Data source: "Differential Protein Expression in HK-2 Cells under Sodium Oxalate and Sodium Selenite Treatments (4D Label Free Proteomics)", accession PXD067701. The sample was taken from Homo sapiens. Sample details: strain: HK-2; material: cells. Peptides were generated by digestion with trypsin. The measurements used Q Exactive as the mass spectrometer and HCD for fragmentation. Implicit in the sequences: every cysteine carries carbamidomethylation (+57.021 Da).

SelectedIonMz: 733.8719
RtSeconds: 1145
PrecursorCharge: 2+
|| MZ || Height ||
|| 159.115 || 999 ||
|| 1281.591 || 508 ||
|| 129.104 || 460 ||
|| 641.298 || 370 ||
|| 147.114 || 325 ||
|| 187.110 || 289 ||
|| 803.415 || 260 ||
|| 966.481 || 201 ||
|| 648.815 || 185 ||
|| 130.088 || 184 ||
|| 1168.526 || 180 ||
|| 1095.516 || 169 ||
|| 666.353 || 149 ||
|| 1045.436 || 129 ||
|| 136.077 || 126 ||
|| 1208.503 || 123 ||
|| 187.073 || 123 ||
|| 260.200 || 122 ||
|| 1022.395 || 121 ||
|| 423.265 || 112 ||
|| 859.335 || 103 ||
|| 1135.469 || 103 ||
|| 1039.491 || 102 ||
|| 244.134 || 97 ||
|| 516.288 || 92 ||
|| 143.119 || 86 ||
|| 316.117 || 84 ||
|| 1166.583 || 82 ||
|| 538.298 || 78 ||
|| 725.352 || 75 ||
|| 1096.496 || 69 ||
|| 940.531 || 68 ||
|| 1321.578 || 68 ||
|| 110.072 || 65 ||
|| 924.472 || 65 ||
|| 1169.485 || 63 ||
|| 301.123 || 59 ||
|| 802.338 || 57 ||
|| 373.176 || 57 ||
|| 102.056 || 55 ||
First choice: GIKEDTEEYNLR [0.55]; else KDGAM[+15.9949]FFHWRR [0.05]
More than one peptide fits the precursor and some of the fragments.
Precursor neutral mass: 1465.729 Da
Fragment assignments, assuming the first: 1168.526 -> y9; 648.815 -> y10^2+; 143.119 -> a2; 725.352 -> precursor-NH3^2+; 102.056 -> immonium E; 136.077 -> immonium Y